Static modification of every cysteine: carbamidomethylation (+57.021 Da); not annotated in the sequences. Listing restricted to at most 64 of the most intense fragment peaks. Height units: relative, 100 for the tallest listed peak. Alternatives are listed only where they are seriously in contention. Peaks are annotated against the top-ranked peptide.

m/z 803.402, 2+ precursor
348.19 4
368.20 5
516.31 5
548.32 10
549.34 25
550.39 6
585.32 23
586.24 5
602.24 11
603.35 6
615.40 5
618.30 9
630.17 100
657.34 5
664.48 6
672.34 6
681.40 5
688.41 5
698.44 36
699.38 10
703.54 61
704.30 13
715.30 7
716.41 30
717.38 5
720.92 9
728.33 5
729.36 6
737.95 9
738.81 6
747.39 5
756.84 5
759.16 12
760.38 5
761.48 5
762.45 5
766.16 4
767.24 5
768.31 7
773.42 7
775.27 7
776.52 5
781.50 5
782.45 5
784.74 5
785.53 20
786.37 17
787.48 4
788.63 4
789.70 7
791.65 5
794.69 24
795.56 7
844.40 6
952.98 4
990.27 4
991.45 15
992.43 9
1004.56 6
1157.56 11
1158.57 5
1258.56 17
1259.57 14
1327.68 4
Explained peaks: 602.24 (y5), 715.30 (y6), 844.40 (y7), 991.45 (y8), 1258.56 (y11), 630.17 (y11 2+), 703.54 (y12 2+), 348.19 (b3), 615.40 (b6), 1004.56 (b9), 720.92 (b13 2+), 585.32 (y5-NH3), 698.44 (y6-NH3), 794.69 (precursor-H2O 2+), 586.24 (y5-NH3 isotope), 699.38 (y6-NH3 isotope), 992.43 (y8 isotope), 1259.57 (y11 isotope)
Call: SIFPGLFEIHQGNF
Confidence: 0.90
Modified residues: none
Formula: C77H108N18O20
Theoretical neutral mass: 1604.7987 Da
Share of listed intensity explained: 51%
Cleavages seen: 7 of 13
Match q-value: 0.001
Residues the ladder does not order: S1-I2, P4-L6, H10-N13

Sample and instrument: The peptide ions were fragmented by CID; the mass spectrometer was Orbitrap Fusion ETD. Fragment m/z values are accurate only to about 0.5. The peptides are synthetic standards.